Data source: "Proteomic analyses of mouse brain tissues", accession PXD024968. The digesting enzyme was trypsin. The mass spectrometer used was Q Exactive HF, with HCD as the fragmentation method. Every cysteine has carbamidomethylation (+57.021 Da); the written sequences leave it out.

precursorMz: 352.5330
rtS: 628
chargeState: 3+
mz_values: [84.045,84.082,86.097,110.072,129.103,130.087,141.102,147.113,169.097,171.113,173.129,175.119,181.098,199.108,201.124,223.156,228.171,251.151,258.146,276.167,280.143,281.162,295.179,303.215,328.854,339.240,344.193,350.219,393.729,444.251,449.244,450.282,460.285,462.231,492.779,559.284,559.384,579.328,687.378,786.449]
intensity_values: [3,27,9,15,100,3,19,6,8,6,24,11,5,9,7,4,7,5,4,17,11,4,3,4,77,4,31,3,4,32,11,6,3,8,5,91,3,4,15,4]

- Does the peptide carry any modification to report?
  No modifications to list.

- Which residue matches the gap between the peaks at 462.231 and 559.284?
  The separation is 97.053, consistent with proline (P) at residue mass 97.053.

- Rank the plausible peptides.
  APTVKPGETR
P(correct): 99%

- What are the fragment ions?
  m/z 559.284: y5
m/z 328.854: y9+++
m/z 444.251: y8++
m/z 344.193: y6++
m/z 84.082: K-NH3 immonium
m/z 173.129: internal TV-CO
m/z 141.102: a2
m/z 276.167: y2
m/z 687.378: y6
m/z 175.119: y1
m/z 280.143: y5++
m/z 199.108: internal PT
m/z 462.231: y4
m/z 169.097: b2
m/z 201.124: internal TV
m/z 228.171: internal VK
m/z 171.113: internal PT-CO
m/z 492.779: y9++
m/z 181.098: internal PT-H2O
m/z 786.449: y7
m/z 393.729: y7++
m/z 84.045: E-H2O immonium